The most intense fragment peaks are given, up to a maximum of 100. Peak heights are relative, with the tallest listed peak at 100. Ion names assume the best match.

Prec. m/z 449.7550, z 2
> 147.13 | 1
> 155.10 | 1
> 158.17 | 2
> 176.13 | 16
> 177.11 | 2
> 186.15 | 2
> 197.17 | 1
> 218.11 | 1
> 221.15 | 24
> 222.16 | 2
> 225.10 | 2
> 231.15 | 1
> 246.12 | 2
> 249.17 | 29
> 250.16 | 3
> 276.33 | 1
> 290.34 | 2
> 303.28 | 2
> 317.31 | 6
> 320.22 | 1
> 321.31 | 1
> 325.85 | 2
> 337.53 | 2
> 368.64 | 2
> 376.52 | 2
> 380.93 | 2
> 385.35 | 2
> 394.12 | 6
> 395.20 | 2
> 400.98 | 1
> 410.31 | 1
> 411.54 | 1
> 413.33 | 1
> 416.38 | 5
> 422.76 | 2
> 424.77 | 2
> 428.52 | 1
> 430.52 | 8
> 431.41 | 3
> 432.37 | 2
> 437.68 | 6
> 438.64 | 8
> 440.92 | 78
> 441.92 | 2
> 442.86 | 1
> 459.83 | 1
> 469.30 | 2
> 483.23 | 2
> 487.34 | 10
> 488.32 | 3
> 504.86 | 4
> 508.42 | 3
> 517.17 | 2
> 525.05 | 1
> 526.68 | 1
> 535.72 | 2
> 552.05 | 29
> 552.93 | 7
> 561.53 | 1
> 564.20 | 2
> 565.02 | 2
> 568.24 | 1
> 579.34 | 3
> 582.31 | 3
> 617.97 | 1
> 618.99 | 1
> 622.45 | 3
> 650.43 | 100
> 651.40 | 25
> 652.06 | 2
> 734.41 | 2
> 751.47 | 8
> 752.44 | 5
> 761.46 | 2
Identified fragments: 317.31 is y3 +GIK | 416.38 is y4 +V | 487.34 is y5 +A | 650.43 is y6 +Y | 325.85 is y6^2 | 751.47 is y7 +T | 249.17 is b2 +FT | 582.31 is b5 +YAV | 752.44 is b7 +GI | 394.12 is b3-18 | 221.15 is a2 | 440.92 is parent-18^2 | 395.20 is b3-18 iso1 | 488.32 is y5 iso1 | 651.40 is y6 iso1
Proposed peptides: {"FTYAVGIK": 0.99}
Molecular formula: C44H67N9O11
Monoisotopic mass: 897.4960 Da
Error: -0.6 ppm
Backbone bonds with an ion: 6 of 7
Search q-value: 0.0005
Residues the ladder does not order: G6-I7

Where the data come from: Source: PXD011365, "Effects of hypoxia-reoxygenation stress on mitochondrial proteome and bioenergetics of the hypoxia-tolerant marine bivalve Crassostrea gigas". The analysed material came from Magallana gigas. Experimental condition: material: gill mitochondria; extract: phosphoprotein-enriched mitochondrial proteins. The peptides result from digestion with trypsin. Fragment tolerance: 0.5 m/z.